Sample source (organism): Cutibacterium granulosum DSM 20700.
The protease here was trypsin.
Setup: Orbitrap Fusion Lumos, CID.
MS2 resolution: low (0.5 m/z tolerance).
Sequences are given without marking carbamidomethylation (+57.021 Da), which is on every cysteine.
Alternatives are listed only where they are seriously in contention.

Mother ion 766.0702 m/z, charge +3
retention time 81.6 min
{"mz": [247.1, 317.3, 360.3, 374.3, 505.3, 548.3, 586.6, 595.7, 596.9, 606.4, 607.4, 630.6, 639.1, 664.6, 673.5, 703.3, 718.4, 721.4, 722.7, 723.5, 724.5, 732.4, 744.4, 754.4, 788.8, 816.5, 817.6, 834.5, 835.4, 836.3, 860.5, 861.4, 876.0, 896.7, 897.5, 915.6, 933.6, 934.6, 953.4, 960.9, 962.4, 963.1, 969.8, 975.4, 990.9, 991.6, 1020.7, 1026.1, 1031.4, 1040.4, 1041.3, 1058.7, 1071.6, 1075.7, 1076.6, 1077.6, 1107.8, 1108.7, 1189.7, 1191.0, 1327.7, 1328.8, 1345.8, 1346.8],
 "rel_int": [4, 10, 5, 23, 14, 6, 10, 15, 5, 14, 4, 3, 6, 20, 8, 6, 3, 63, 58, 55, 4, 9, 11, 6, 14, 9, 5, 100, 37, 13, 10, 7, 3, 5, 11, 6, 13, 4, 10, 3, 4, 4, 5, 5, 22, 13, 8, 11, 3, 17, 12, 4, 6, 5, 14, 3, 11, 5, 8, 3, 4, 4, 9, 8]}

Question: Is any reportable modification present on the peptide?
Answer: Negative.

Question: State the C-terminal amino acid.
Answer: Lysine, i.e. K.

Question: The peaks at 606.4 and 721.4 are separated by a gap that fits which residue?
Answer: A gap of 115.0 fits aspartate (D), residue mass 115.0.

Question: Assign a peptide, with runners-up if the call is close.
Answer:
#1 VFLGMNVVDTLSSVLDTMGVAK (confidence 0.99)

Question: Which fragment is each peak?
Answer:
247.1: b2
317.3: y3
360.3: b3
374.3: y4
505.3: y5
548.3: b5
586.6: b11-H2O 2+
595.7: b11 2+
606.4: y6
607.4: y6 isotope
639.1: b12 2+
673.5: b13-H2O 2+
703.3: y7-H2O
721.4: y7
722.7: b14-H2O 2+
744.4: b7-NH3
788.8: b15 2+
816.5: y8-H2O
817.6: y8-H2O isotope
834.5: y8
835.4: y8 isotope
860.5: b8
861.4: b8 isotope
896.7: b17 2+
915.6: y9-H2O
933.6: y9
934.6: y9 isotope
975.4: b9
990.9: b19 2+
1040.4: b20 2+
1075.7: b21 2+
1076.6: b10
1077.6: b10 isotope
1189.7: b11
1345.8: b13-H2O
1346.8: b13-H2O isotope

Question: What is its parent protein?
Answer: Methylmalonyl-CoA mutase small subunit (H641_07692, U1GBT3), residues 614 to 635 (not unique: other genes encoding it, 1).

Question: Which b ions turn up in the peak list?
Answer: b2, b3, b5, b8, b9, b10, b11, b12, b15, b17, b19, b20 and b21.

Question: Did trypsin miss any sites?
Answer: No.